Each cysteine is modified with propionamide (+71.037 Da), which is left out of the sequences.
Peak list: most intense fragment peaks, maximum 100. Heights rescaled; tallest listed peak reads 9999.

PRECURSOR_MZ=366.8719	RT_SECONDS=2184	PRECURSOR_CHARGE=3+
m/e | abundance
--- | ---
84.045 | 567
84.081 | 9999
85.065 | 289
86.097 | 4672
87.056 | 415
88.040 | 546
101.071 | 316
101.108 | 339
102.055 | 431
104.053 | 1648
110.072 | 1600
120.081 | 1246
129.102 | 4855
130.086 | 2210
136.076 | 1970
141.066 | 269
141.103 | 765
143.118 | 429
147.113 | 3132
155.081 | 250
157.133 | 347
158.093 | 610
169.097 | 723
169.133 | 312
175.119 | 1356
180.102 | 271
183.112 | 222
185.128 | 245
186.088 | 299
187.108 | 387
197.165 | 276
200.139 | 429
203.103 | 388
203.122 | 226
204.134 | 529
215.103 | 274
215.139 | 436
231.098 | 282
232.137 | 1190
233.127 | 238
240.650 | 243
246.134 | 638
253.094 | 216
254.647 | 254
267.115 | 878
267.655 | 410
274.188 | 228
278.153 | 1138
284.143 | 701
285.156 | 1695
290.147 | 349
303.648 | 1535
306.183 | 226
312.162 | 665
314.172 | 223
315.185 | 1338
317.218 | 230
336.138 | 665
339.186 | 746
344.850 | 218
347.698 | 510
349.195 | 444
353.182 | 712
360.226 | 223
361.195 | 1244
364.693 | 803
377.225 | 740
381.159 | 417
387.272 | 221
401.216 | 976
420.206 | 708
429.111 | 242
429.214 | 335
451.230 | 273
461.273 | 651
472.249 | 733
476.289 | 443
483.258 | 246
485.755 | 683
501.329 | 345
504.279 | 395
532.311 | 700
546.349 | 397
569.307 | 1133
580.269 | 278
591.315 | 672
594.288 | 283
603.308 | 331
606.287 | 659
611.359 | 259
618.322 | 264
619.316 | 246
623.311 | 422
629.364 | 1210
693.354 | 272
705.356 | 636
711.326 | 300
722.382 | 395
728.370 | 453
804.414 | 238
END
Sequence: KIEHDVVMK
Estimated probability: 0.99
Lower-ranked matches: none
Mods: none
Formula: C48H83N13O14S
Calculated mass: 1097.5903 Da
Mass error: +3.2 ppm
Bond coverage: 8 of 8
Measured neutral mass: 1097.594 Da
Order not shown by the fragments: none
Marked peaks: 84.045 (E-H2O immonium) | 84.081 (K-NH3 immonium) | 86.097 (L/I immonium) | 88.040 (D immonium) | 101.108 (a1) | 102.055 (E immonium) | 104.053 (M immonium) | 110.072 (H immonium) | 129.102 (y1-H2O) | 130.086 (y1-NH3) | 147.113 (y1) | 246.134 (b4-NH3 2+) | 254.647 (b4 2+) | 278.153 (y2) | 303.648 (b5-NH3 2+) | 312.162 (b5 2+) | 314.172 (internal DVV) | 353.182 (b6-NH3 2+) | 361.195 (precursor-NH3 3+) | 364.693 (y6 2+) | 377.225 (y3) | 420.206 (y7-H2O 2+) | 429.214 (y7 2+) | 451.230 (internal HDVV) | 476.289 (y4) | 485.755 (y8 2+) | 591.315 (y5) | 606.287 (b5-NH3) | 623.311 (b5) | 705.356 (b6-NH3) | 722.382 (b6) | 728.370 (y6) | 804.414 (b7-NH3)

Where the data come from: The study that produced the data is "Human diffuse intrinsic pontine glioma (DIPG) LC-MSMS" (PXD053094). Sample origin: Homo sapiens. Sample details: material: anti-Flag immunoprecipitate from whole-cell lysate; extract: Flag affinity pull-down, SDS-PAGE gel bands. Protease for the digest: trypsin. MS/MS on Q Exactive HF, fragmentation by HCD.